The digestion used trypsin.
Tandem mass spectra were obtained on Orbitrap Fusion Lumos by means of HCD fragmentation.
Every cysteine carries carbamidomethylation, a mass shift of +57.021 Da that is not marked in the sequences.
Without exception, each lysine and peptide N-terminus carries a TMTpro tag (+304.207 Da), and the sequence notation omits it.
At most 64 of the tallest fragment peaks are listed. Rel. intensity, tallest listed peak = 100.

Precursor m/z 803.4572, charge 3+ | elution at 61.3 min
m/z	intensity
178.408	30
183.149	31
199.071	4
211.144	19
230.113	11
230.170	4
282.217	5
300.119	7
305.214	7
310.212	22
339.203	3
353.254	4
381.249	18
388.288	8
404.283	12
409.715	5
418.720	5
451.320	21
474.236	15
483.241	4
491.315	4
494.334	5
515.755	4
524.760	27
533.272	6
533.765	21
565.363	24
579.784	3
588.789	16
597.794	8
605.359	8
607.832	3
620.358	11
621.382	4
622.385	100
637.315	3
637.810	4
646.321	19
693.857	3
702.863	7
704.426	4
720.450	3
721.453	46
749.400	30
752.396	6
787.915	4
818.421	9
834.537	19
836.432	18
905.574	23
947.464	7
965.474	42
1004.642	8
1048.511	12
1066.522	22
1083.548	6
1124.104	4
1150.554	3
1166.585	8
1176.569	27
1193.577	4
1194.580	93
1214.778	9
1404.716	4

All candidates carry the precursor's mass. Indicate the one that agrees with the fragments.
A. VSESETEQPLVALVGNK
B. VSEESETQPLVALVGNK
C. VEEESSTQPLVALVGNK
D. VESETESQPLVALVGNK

Option B. In terms of matched b and y ions, the counts are 15 for A, 17 for B, 13 for C and 14 for D.

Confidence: confident, 99%
Fragment ions: 183.149 = int(PL-CO), 211.144 = int(PL), 230.113 = int(TQ), 305.214 = tag ion, 310.212 = int(PLV), 339.203 = int(QPL), 381.249 = int(PLVA), 404.283 = b1, 451.320 = y1, 491.315 = b2, 494.334 = int(PLVAL), 565.363 = y2, 605.359 = y3-NH3, 620.358 = b3, 622.385 = y3, 704.426 = y4-NH3, 721.453 = y4, 749.400 = b4, 818.421 = b5-H2O, 834.537 = y5, 836.432 = b5, 905.574 = y6, 947.464 = b6-H2O, 965.474 = b6, 1004.642 = y7, 1048.511 = b7-H2O, 1066.522 = b7, 1166.585 = a8, 1176.569 = b8-H2O, 1194.580 = b8, 1214.778 = y9, 1404.716 = b10